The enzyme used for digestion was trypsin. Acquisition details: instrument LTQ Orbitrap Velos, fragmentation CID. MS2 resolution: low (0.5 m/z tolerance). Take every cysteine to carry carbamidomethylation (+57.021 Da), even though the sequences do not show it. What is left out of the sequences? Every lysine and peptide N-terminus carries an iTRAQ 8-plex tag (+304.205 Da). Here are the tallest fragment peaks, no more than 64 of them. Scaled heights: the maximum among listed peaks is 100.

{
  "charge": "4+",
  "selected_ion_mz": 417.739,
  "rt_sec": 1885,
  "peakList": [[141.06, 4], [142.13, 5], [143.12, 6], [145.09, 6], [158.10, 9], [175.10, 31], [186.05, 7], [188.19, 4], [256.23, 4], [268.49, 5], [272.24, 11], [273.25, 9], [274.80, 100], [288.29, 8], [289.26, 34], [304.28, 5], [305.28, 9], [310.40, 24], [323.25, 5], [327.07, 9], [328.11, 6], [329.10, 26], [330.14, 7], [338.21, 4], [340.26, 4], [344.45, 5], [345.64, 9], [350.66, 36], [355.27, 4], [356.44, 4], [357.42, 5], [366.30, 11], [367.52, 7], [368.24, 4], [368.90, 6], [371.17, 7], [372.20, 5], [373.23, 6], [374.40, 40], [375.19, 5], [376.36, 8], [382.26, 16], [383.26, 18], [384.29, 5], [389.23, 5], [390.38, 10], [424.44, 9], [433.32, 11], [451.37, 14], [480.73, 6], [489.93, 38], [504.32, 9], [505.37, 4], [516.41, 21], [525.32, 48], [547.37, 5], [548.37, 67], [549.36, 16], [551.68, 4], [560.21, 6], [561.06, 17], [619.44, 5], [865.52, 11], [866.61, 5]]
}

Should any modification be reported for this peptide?
None.

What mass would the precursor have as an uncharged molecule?
It is 1666.927 Da, since (m/z − 1.00728) × 4 gives that value.

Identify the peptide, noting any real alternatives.
AGSDTELAAPK, 0.99

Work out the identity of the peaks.
274.80 y2++; 310.40 y3++; 368.90 b5++; 376.36 b1+; 424.44 b6-H2O++; 433.32 b2+ or b6++; 451.37 y1+; 489.93 b7++; 516.41 b8-H2O++; 525.32 b8++; 548.37 y2+; 549.36 y2+ isotope; 561.06 b9++; 619.44 y3+; 865.52 b6+; 866.61 b6+ isotope

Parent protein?
Fatty acid synthase (Fasn, P12785, Rattus norvegicus), residues 2189 to 2199.

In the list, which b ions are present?
b1, b5, b6, b7, b8 and b9.

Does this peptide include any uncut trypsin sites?
None were missed.